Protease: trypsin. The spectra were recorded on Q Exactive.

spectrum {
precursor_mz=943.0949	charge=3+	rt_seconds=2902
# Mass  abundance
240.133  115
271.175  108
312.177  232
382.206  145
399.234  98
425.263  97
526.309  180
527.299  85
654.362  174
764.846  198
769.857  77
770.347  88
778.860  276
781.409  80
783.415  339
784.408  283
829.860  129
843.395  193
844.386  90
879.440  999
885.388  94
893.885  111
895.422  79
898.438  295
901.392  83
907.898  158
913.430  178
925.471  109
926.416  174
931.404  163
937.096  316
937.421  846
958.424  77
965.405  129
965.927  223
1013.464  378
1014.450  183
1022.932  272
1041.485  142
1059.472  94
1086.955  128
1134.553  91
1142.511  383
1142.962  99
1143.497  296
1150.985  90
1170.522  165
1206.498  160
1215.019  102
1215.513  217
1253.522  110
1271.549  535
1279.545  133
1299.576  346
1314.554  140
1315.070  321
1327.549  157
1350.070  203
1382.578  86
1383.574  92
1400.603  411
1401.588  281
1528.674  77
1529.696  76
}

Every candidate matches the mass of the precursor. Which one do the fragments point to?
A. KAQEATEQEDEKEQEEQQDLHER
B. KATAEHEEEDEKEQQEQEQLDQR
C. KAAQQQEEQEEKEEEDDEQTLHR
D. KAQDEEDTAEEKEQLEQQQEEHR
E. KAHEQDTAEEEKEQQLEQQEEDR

Option C, KAAQQQEEQEEKEEEDDEQTLHR. Matched ions (b and y): 2 for A, 3 for B, 31 for C, 4 for D and 2 for E.

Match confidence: confident
Annotated peaks:
ion	m/z
b3	271.18
y2	312.18
b4-NH3	382.21
b4	399.23
y3	425.26
y4	526.31
b5	527.30
y5	654.36
y12 2+	764.85
b13-H2O 2+	769.86
b13-NH3 2+	770.35
b13 2+	778.86
y6	783.42
b7	784.41
b14 2+	843.40
y14-NH3 2+	885.39
y14 2+	893.89
b8-H2O	895.42
y7	898.44
b15 2+	907.90
b8	913.43
p-H2O 3+	937.10
p-NH3 3+	937.42
b16 2+	965.41
y8	1013.46
b17 2+	1022.93
b9	1041.49
y17 2+	1086.96
y9	1142.51
b19-NH3 2+	1142.96
y18 2+	1150.99
b10	1170.52
y19-NH3 2+	1206.50
y19 2+	1215.02
y19 2+ 13C	1215.51
y10-H2O	1253.52
y10	1271.55
b11	1299.58
y21 2+	1314.55
y22 2+	1350.07
y11-H2O	1382.58
y11-NH3	1383.57
y11	1400.60
y12	1528.67